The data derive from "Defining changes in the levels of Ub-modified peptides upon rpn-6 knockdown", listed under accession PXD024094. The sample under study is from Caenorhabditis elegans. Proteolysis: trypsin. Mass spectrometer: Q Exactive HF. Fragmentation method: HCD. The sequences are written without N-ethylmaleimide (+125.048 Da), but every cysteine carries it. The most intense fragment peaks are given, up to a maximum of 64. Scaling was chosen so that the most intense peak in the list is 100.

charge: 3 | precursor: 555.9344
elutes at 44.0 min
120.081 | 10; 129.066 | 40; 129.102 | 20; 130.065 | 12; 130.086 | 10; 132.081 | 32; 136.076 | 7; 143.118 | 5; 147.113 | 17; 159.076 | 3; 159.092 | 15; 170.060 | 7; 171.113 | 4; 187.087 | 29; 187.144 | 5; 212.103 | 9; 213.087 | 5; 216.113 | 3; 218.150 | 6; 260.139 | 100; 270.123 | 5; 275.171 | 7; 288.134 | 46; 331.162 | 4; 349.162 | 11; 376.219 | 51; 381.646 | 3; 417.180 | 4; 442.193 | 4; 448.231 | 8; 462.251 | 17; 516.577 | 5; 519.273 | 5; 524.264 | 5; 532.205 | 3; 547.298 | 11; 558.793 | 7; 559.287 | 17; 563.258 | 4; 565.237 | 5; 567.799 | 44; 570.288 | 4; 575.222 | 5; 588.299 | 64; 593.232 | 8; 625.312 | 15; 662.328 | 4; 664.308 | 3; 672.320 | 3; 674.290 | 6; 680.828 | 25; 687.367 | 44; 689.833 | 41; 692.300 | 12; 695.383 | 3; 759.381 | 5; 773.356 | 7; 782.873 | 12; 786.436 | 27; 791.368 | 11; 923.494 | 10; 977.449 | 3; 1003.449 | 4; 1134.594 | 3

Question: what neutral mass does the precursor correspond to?
It is 1664.781 Da, since (m/z − 1.00728) × 3 gives that value.

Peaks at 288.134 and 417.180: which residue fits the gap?
The peaks are 129.046 apart, matching glutamate (E) with residue mass 129.043.

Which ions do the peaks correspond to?
int GA 129.066 | y1-H2O 129.102 | y1-NH3 130.086 | y1 147.113 | int TG 159.076 | Imm-W 159.092 | int PN 212.103 | int DP 213.087 | y2 218.150 | a2 260.139 | b2-H2O 270.123 | y3 275.171 | b2 288.134 | int PNH 349.162 | y4 376.219 | b3 417.180 | int PDTGA 442.193 | int PNHV 448.231 | y9(2+) 462.251 | y10(2+) 519.273 | b4 532.205 | int PNHVV 547.298 | y11-H2O(2+) 558.793 | y11-NH3(2+) 559.287 | y11(2+) 567.799 | y6-H2O 570.288 | y6 588.299 | y12(2+) 625.312 | y13-H2O(2+) 680.828 | y7 687.367 | y13(2+) 689.833 | y14(2+) 782.873 | y8 786.436 | y9 923.494 | y11 1134.594

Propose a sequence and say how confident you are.
TWEDPNHVVPDTGAK
Confidence: very strong, 99%

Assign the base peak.
m/z 260.139 is labelled a2, which refers to the first 2 residues (TW), charge 1+, minus CO.

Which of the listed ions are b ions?
b2, b3 and b4.

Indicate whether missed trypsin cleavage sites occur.
Missed sites: 0.